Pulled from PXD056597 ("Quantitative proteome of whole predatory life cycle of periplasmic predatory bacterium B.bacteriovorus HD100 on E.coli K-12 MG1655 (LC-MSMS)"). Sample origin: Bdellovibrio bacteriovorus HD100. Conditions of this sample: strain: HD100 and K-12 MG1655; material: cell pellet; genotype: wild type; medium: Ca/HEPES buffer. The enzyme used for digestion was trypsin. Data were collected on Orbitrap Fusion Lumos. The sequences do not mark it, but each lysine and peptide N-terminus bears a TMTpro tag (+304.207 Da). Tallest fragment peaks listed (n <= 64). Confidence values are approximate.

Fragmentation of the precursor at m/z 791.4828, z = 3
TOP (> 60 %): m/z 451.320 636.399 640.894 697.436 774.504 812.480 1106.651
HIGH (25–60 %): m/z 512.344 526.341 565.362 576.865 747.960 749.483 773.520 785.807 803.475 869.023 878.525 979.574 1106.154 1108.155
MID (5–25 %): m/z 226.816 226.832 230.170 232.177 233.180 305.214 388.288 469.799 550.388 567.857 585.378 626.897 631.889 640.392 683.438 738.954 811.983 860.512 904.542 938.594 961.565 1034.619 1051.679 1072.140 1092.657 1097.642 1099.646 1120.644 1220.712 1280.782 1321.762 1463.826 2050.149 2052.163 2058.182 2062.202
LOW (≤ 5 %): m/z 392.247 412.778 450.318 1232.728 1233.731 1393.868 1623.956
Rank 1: SKNITQLTELANK
How sure: secure
Formula: C86[13C]21H185N21[15N]6O31
Precursor error: +0.4 ppm
Share of listed intensity explained: 64%
Backbone bonds with an ion: 12 of 12
Protein match: Transcription termination factor Rho (rho, Q6MRL2)
Position in protein: 172-184
Protein's organism: Bdellovibrio bacteriovorus
Neutral mass: 2371.427 Da
Residues the ladder does not order: none
Fragment matches: 451.320 -> y1 | 565.362 -> y2 | 636.399 -> y3 | 749.483 -> y4 | 878.525 -> y5 | 979.574 -> y6 | 1092.657 -> y7 | 1220.712 -> y8 | 1321.762 -> y9 | 392.247 -> b1 | 412.778 -> b2²⁺ | 938.594 -> b3 | 469.799 -> b3²⁺ | 1051.679 -> b4 | 526.341 -> b4²⁺ | 576.865 -> b5²⁺ | 1280.782 -> b6 | 640.894 -> b6²⁺ | 1393.868 -> b7 | 697.436 -> b7²⁺ | 747.960 -> b8²⁺ | 1623.956 -> b9 | 812.480 -> b9²⁺ | 869.023 -> b10²⁺ | 904.542 -> b11²⁺ | 961.565 -> b12²⁺ | 860.512 -> y5-H2O | 567.857 -> b5-H2O²⁺ | 631.889 -> b6-H2O²⁺ | 738.954 -> b8-H2O²⁺ | 803.475 -> b9-H2O²⁺ | 785.807 -> parent-NH3³⁺ | 305.214 -> tag ion